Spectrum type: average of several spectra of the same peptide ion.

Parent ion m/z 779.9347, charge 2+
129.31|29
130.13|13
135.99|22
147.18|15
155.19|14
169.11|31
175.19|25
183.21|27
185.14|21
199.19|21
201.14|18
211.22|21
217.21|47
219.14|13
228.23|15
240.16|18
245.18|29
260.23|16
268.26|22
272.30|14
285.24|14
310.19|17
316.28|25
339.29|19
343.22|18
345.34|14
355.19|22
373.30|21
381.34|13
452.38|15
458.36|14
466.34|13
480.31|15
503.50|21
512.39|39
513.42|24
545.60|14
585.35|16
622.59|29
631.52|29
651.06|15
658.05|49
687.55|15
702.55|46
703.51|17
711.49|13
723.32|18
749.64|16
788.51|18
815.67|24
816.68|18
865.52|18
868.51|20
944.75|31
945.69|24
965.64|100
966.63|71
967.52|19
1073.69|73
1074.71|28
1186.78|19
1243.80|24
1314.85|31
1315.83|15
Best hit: LMAGIEELAQSLRK (99%)
Mods: none; Formula: C67H119N19O21S; Calculated monoisotopic mass: 1557.8549 Da; Cleavages seen: 10 of 13
Fragment assignments:
129.31|29 ?
130.13|13 ?
135.99|22 ?
147.18|15 y1
155.19|14 ?
169.11|31 ?
175.19|25 ?
183.21|27 ?
185.14|21 ?
199.19|21 ?
201.14|18 ?
211.22|21 ?
217.21|47 a2
219.14|13 ?
228.23|15 ?
240.16|18 ?
245.18|29 b2
260.23|16 ?
268.26|22 ?
272.30|14 ?
285.24|14 y2-H2O
310.19|17 ?
316.28|25 b3
339.29|19 ?
343.22|18 ?
345.34|14 a4
355.19|22 b4-H2O
373.30|21 b4
381.34|13 ?
452.38|15 ?
458.36|14 a5
466.34|13 ?
480.31|15 ?
503.50|21 y4
512.39|39 ?
513.42|24 ?
545.60|14 ?
585.35|16 ?
622.59|29 y11++
631.52|29 y5
651.06|15 ?
658.05|49 y12++
687.55|15 ?
702.55|46 y6
703.51|17 y6 isotope
711.49|13 ?
723.32|18 ?
749.64|16 ?
788.51|18 ?
815.67|24 y7
816.68|18 ?
865.52|18 ?
868.51|20 ?
944.75|31 y8
945.69|24 y8 isotope
965.64|100 ?
966.63|71 ?
967.52|19 ?
1073.69|73 y9
1074.71|28 y9 isotope
1186.78|19 y10
1243.80|24 y11
1314.85|31 y12
1315.83|15 y12 isotope

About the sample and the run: Organism: Zea mays. Peptides were fragmented with HCD. Fragments were measured at unit resolution, so match them within 0.5 m/z.